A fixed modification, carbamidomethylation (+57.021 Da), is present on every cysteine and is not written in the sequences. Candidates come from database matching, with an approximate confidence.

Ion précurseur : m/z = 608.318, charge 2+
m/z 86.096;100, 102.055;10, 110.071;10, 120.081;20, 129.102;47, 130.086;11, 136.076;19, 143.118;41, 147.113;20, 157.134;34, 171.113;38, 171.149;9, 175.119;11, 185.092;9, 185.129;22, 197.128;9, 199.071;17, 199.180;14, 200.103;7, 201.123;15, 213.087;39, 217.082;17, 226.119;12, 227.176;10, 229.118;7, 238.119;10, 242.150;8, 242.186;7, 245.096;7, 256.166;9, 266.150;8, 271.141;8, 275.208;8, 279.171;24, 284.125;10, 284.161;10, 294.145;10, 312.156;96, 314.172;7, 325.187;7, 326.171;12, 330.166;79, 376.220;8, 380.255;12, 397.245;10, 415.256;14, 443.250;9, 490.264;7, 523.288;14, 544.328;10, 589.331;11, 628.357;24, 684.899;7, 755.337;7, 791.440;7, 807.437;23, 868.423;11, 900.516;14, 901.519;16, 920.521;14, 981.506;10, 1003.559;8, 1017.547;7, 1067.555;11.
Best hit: no reliable match

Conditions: Source species: Borreliella burgdorferi. Recorded for this sample: run type: fraction series; strain: B31-5A4; extract: total proteome, high pH reversed-phase fractionation; fraction: fraction 9.